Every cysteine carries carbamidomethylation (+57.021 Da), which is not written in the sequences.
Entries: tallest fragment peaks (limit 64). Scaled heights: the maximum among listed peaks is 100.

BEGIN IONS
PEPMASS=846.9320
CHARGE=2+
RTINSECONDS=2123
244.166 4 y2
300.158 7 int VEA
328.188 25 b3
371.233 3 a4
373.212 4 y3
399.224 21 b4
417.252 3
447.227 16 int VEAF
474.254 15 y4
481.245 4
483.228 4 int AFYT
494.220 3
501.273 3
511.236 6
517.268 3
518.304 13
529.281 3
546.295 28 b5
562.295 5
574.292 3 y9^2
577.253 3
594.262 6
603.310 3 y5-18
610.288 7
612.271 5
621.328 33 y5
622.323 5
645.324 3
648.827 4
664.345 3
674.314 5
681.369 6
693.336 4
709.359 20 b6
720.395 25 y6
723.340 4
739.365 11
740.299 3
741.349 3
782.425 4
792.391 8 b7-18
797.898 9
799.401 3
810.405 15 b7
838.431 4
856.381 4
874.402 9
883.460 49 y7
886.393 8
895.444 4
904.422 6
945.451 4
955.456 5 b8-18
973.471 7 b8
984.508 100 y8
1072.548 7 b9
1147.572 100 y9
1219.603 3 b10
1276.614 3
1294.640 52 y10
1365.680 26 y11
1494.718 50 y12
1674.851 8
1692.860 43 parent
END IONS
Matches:
  VVEAFYTYVFTEPK, 0.99
Error: +2.8 ppm | Bond coverage: 11 of 13 | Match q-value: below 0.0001

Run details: Source species: Phytophthora nicotianae. Conditions of this sample: material: zoospore flagella membrane fraction; time: zoospore stage; medium: V8 liquid medium, then 2% water agar for 7 days, zoospores released in water; extract: membrane-enriched (Mem-PER), SDS-PAGE gel band in-gel tryptic digest. Proteins were cut into peptides with trypsin. Recorded on timsTOF Pro.